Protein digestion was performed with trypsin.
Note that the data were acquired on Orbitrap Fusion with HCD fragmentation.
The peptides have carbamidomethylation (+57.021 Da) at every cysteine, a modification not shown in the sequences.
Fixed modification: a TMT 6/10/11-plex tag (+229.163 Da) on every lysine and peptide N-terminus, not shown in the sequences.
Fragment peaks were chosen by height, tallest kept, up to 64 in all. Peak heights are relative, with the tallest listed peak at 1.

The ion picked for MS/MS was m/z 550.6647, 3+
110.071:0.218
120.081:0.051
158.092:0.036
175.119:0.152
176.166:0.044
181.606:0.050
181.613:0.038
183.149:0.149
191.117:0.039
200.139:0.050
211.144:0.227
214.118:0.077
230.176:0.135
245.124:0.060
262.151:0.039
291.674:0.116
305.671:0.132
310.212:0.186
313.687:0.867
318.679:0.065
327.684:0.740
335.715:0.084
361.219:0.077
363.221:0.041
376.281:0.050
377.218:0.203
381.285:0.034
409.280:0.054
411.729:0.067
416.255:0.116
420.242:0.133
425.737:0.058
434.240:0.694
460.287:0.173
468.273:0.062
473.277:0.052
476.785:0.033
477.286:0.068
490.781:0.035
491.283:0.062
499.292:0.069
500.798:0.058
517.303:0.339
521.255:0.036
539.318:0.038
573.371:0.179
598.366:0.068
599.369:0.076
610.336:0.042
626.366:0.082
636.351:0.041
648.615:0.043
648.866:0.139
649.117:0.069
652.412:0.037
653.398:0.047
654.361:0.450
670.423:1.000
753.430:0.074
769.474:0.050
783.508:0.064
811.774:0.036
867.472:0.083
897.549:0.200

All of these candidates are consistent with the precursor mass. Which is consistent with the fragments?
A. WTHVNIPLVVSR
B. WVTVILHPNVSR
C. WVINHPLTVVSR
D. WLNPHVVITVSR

Option A.

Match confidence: very high
Marked peaks: 670.423 y6; 327.684 b3++; 434.240 b5++; 654.361 b3; 517.303 b2; 211.144 int(IP); 110.071 Imm-H; 377.218 b4++; 897.549 y8; 310.212 int(PLV); 573.371 y5; 460.287 y4; 175.119 y1; 183.149 int(IP-CO); 416.255 b1; 335.715 y6++; 867.472 b5; 626.366 a3; 214.118 int(VN); 361.219 y3; 753.430 b4; 499.292 b2-H2O; 318.679 b3-H2O++; 783.508 y7; 245.124 y2-NH3; 409.280 int(PLVV); 653.398 y6-NH3; 636.351 b3-H2O; 262.151 y2; 652.412 y6-H2O; 158.092 y1-NH3; 490.781 b6++